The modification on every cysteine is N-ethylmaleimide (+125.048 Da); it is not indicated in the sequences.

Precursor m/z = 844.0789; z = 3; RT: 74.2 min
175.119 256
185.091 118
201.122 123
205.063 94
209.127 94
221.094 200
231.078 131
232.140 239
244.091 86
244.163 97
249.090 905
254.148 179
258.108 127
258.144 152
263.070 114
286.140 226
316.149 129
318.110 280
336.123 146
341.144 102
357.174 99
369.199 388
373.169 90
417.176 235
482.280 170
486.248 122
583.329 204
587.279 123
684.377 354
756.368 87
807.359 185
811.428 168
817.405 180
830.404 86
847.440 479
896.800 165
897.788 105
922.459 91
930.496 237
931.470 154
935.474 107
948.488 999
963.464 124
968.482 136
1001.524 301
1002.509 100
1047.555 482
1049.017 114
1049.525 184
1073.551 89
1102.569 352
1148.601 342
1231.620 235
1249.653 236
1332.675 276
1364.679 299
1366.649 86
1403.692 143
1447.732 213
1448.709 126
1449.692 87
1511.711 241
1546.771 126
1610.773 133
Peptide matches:
#1 M(+15.99)TSVGLSDIVM(+15.99)DTTVTYTTIHGR, probability 99%
Backbone bonds with an ion: 18 of 22; Protein match: Heparan sulfate proteoglycan 2 (Hspg2, F1LTJ5); Measured neutral mass: 2529.215 Da; Order not shown by the fragments: M1-T2, V4-L6, S7-D8
Interpreted peaks:
175.119 256 y1
185.091 118 b2-CH4SO
201.122 123 internal LS
205.063 94 ?
209.127 94 ?
221.094 200 a2
231.078 131 b2-H2O
232.140 239 y2
244.091 86 ?
244.163 97 ?
249.090 905 b2
254.148 179 ?
258.108 127 ?
258.144 152 internal GLS
263.070 114 internal M(+15.99)D
286.140 226 ?
316.149 129 internal LSD
318.110 280 b3-H2O
336.123 146 b3
341.144 102 ?
357.174 99 ?
369.199 388 y3
373.169 90 internal GLSD
417.176 235 b4-H2O
482.280 170 y4
486.248 122 ?
583.329 204 y5
587.279 123 b6-H2O
684.377 354 y6
756.368 87 ?
807.359 185 b8
811.428 168 ?
817.405 180 ?
830.404 86 ?
847.440 479 y7
896.800 165 ?
897.788 105 ?
922.459 91 ?
930.496 237 ?
931.470 154 y8-NH3
935.474 107 ?
948.488 999 y8
963.464 124 y17++
968.482 136 ?
1001.524 301 ?
1002.509 100 ?
1047.555 482 y9
1049.017 114 ?
1049.525 184 ?
1073.551 89 ?
1102.569 352 ?
1148.601 342 y10
1231.620 235 ?
1249.653 236 y11
1332.675 276 ?
1364.679 299 y12
1366.649 86 ?
1403.692 143 ?
1447.732 213 ?
1448.709 126 ?
1449.692 87 ?
1511.711 241 y13
1546.771 126 ?
1610.773 133 y14
Another precursor seems to contribute: VGEATETALTCLVEK, 2+, precursor 844.92. Ions: b3 (286.140); b4 (357.174); y6 (817.405); y7 (930.496); y10 (1231.620); y11 (1332.675)

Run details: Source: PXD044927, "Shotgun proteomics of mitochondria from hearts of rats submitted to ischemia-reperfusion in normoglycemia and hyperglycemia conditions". Organism of origin: Rattus norvegicus. The proteins had been digested by trypsin. The data come from Q Exactive HF.